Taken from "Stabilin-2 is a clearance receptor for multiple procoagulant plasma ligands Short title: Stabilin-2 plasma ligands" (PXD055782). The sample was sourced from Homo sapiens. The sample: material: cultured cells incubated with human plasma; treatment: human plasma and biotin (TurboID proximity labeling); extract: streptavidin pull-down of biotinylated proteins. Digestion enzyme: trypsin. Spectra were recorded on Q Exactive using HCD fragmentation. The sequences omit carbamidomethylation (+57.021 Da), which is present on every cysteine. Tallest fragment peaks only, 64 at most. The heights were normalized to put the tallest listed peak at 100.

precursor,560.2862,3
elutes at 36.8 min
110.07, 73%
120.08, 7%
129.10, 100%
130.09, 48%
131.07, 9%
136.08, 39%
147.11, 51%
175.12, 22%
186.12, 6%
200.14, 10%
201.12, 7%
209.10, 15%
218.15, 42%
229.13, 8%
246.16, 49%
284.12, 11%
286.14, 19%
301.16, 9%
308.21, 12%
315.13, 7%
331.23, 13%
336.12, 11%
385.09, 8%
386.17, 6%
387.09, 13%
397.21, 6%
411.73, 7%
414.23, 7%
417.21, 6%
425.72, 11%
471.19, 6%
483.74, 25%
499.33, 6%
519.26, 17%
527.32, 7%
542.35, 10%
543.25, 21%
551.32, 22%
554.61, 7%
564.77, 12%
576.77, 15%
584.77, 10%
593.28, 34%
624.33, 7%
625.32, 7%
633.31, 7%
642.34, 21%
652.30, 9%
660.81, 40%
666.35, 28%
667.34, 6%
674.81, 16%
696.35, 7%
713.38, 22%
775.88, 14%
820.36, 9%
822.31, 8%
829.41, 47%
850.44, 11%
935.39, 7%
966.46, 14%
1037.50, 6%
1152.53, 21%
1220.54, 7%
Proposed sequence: KGDLLN(+0.98)AHYDGYLAK
P(correct): 99%
Molecular formula: C76H115N19O24; Calculated mass: 1677.8362 Da; Precursor error: +0.3 ppm; Explained intensity: 75%; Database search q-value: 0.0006; Protein match: Peptidyl-prolyl cis-trans isomerase FKBP7 (FKBP7, Q9Y680); Location: 52-66; Protein's organism: Homo sapiens; Precursor neutral mass: 1677.837 Da; Order not fixed by the main ion series: D3-L4
Labelled peaks:
129.10 y(1)-H2O
110.07 immonium H
147.11 y(1)
130.09 y(1)-NH3
829.41 y(7)
218.15 y(2)
136.08 immonium Y
593.28 b(11)^2+
666.35 y(6)
483.74 y(8)^2+
713.38 b(7)
551.32 y(5)
642.34 b(6)
1152.53 y(10)
286.14 internal GDL
519.26 y(9)^2+
674.81 b(12)^2+
209.10 internal AH
576.77 y(10)^2+
775.88 y(14)^2+
966.46 y(8)
331.23 y(3)
564.77 b(10)^2+
850.44 b(8)
284.12 b(3)-NH3
425.72 b(8)^2+
336.12 internal YDG
584.77 b(11)-NH3^2+
200.14 y(2)-H2O
527.32 b(5)
201.12 y(2)-NH3
414.23 b(4)
624.33 b(6)-H2O
633.31 y(11)^2+
625.32 b(6)-NH3
554.61 p-NH3^3+
696.35 b(7)-NH3
397.21 b(4)-NH3
1037.50 y(9)
186.12 b(2)
417.21 b(8)-NH3^2+
499.33 a(5)